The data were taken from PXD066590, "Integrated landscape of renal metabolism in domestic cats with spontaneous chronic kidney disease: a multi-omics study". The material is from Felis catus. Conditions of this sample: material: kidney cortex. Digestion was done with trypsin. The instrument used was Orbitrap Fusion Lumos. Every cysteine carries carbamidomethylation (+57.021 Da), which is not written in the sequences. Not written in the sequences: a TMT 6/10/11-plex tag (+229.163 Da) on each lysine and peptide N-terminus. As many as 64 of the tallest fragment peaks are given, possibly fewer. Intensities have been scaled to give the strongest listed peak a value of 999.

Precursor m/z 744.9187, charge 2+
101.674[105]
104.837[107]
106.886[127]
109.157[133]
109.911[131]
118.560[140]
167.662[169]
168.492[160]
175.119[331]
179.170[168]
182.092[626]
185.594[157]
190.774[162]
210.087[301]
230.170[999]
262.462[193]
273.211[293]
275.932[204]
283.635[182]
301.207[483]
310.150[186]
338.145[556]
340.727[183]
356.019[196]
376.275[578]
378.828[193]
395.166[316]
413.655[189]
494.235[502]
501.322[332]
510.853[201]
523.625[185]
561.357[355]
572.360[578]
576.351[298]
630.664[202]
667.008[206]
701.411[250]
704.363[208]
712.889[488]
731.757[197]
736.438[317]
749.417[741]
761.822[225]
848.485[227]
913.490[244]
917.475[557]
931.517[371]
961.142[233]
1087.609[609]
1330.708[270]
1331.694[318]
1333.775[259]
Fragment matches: 230.170 is cleaved tag | 273.211 is a1 | 301.207 is b1 | 376.275 is y1 | 501.322 is b3 | 572.360 is b4 | 576.351 is y3 | 917.475 is y6
Peptide call: ALSAPEDEAK
Assignment confidence: firm
Modified residues: only the fixed ones
Elemental formula: C59[13C]8H111N13[15N]2O22
Precursor mass error: -0.6 ppm
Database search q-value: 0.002
Protein's organism: Felis catus
Stretches of unproven order: L2-S3, P5-D7, E8-A9